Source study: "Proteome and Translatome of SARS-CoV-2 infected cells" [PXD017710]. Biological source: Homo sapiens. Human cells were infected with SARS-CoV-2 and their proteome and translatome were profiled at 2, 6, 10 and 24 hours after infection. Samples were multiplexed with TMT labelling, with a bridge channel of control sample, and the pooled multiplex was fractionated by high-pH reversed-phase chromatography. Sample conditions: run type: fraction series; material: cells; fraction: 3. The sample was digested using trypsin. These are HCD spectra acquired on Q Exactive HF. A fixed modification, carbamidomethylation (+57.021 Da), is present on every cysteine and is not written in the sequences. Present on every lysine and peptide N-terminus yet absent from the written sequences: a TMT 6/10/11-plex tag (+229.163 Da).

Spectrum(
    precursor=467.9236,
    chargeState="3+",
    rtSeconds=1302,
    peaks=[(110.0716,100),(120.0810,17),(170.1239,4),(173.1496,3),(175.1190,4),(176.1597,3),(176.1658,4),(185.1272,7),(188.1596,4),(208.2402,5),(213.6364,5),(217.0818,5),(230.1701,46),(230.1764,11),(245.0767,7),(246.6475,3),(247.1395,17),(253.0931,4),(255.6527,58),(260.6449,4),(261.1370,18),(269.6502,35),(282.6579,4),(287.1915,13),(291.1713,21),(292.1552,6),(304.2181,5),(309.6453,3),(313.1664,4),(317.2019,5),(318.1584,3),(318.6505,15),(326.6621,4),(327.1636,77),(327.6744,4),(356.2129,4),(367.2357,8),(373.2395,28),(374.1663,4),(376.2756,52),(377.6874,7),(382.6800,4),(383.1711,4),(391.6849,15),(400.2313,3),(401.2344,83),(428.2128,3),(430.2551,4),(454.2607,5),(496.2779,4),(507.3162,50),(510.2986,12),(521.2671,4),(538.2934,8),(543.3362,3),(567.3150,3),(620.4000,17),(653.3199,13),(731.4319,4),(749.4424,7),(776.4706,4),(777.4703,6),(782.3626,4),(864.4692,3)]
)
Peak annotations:
m/z 110.0716: immonium H
m/z 217.0818: int DE-CO
m/z 230.1701: whole tag
m/z 245.0767: int DE
m/z 253.0931: int HD
m/z 260.6449: b3-H2O²⁺
m/z 261.1370: b3-NH3²⁺
m/z 269.6502: b3²⁺
m/z 287.1915: b1
m/z 318.1584: b4-H2O²⁺
m/z 318.6505: b4-NH3²⁺
m/z 327.1636: b4²⁺
m/z 373.2395: a2
m/z 376.2756: y1
m/z 382.6800: b5-H2O²⁺
m/z 383.1711: b5-NH3²⁺
m/z 391.6849: b5²⁺
m/z 401.2344: b2
m/z 507.3162: y2
m/z 510.2986: a3
m/z 521.2671: b3-NH3
m/z 538.2934: b3
m/z 620.4000: y3
m/z 653.3199: b4
m/z 731.4319: y4-H2O
m/z 749.4424: y4
m/z 782.3626: b5
m/z 864.4692: y5
Interpretation: GNHDELMK
Reliability: confident, 99%
Mods: only the fixed ones; Matched intensity: 71%; Cleavages seen: 7 of 7; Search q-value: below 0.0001; From protein: ATP-dependent translocase ABCB1 (ABCB1, P08183); Observed mass: 1400.749 Da